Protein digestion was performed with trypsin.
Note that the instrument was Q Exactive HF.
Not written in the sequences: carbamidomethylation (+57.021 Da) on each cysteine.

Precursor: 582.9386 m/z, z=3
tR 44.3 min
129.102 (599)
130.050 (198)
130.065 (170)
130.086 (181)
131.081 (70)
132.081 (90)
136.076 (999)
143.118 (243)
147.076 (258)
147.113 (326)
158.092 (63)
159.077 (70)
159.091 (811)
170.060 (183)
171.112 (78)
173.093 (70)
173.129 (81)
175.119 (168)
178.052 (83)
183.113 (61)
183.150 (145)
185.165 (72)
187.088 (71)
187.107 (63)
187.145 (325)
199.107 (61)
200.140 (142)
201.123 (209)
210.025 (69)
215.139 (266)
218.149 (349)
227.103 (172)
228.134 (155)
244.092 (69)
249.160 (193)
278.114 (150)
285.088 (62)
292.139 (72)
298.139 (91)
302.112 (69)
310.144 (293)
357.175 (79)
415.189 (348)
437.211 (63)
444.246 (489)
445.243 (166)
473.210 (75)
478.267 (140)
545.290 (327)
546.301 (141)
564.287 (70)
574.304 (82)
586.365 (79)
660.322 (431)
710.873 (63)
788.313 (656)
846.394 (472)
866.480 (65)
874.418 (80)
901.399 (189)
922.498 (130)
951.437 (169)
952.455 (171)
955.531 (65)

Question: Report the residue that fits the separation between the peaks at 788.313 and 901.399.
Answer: With a residue mass of 113.084, leucine or isoleucine (L/I) matches the gap of 113.086.

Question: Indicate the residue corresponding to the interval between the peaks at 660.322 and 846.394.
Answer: The peaks are 186.072 apart, matching tryptophan (W) with residue mass 186.079.

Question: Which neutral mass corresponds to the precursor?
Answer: Take the m/z, subtract 1.00728, multiply what remains by 3, and you get 1745.794 Da.

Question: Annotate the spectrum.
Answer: y1 +K (147.113), y2 +A (218.149), y4 +PE (444.246), y5 +T (545.290), y6 +D (660.322), y7 +W (846.394), b2 +AT (173.093), b4 +HY (473.210), b7 +EEG (788.313), b8 +I (901.399), y1-H2O (129.102), y1-NH3 (130.086), y2-H2O (200.140), y2-NH3 (201.123), y7-NH3++ (415.189), b3-H2O (292.139), int. GI-CO (143.118), int. GI (171.112), int. TP (199.107), int. PE (227.103), int. PEA (298.139), int. WD (302.112), imm Y (136.076), imm W (159.091)

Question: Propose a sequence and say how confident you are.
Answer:
  ATHYEEGIWDTPEAK (99%)

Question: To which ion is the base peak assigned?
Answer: m/z 136.076 is imm Y: the immonium ion of tyrosine.